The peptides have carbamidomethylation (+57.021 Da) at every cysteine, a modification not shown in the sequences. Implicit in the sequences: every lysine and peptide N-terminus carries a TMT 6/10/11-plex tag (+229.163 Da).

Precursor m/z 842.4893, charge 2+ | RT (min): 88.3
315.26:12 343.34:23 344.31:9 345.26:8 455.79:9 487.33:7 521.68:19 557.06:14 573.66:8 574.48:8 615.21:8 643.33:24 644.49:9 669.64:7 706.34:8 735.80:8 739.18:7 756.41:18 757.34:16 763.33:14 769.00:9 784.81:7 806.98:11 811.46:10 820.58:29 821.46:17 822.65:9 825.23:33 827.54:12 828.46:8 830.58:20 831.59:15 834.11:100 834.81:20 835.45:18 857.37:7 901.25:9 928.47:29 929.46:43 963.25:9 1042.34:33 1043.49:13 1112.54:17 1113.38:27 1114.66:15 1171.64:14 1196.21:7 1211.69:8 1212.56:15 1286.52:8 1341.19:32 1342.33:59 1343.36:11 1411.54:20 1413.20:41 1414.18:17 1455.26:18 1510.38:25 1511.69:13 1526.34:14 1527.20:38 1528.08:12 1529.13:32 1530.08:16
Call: LGNQNTALAVQAVR
Estimated probability: 99%
Mods: only the fixed ones | Formula: C69[13C]4H127N22[15N]O22 | Calculated monoisotopic mass: 1682.9631 Da | Mass error: +0.6 ppm | Matched intensity: 16% | Protein's organism: Mus musculus
Assignments: y9 or b7 = 928.47, y6 = 643.33, b1 = 343.34, y10^2 = 521.68, b5 or y7 = 756.41, b9 = 1112.54, y8 = 827.54, a1 = 315.26, y6 M+1 = 644.49, b10 = 1211.69, y8 M+1 = 828.46, b6 = 857.37

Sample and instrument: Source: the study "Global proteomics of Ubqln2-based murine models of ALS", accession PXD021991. The study's record names Homo sapiens and Mus musculus. Conditions of this sample: material: hippocampus; tmt channels: Ubqln2 knockout and wild type littermates mixed; method: TMT10-plex SPS-MS3, Orbitrap Fusion; fraction: 9. Digestion protease: trypsin. Fragmentation was carried out by CID. Fragments were measured at unit resolution, so match them within 0.5 m/z.